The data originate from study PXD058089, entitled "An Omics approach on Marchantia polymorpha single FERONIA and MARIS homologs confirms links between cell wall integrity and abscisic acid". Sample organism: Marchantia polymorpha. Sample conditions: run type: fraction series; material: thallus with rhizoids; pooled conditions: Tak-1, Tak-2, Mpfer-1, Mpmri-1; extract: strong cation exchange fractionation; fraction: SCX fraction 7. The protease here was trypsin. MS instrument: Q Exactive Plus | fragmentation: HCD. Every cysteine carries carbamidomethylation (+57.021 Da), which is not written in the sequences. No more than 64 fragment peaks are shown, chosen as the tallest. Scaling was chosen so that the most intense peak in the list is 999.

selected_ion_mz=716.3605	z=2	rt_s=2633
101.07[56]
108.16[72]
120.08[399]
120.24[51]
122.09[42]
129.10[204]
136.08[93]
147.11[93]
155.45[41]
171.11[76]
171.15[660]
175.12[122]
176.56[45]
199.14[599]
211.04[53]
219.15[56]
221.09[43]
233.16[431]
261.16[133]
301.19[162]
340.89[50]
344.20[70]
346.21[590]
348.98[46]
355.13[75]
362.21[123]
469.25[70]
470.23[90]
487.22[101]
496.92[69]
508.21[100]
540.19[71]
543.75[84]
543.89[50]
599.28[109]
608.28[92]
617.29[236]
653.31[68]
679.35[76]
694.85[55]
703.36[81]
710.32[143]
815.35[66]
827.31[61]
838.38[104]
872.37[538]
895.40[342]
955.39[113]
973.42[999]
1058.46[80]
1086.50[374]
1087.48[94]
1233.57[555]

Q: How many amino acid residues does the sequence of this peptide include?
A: Number of residues: 13.

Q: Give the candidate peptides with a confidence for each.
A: VVFITGTDEHGEK 99%

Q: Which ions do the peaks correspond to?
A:
* 147.11 = y1+ +K
* 470.23 = y4+ +HGE
* 599.28 = y5+ +E
* 815.35 = y7+ +TD
* 872.37 = y8+ +G
* 973.42 = y9+ +T
* 487.22 = y9++
* 1086.50 = y10+ +I
* 543.75 = y10++
* 1233.57 = y11+ +F
* 617.29 = y11++
* 199.14 = b2+ +VV
* 346.21 = b3+ +F
* 129.10 = y1-H2O+
* 608.28 = y11-H2O++
* 171.15 = a2+
* 233.16 = FI-CO internal
* 261.16 = FI internal
* 344.20 = FIT-H2O internal
* 362.21 = FIT internal
* 120.08 = immonium F

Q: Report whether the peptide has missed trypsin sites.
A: No missed sites.

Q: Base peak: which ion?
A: m/z: 973.42 | Ion: y9+ | Description: the last 9 residues (TGTDEHGEK), charge 1+

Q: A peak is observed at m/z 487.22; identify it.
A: Peak at m/z 487.22, assigned y9++: the last 9 residues (TGTDEHGEK), charge 2+.

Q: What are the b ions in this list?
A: b2 and b3.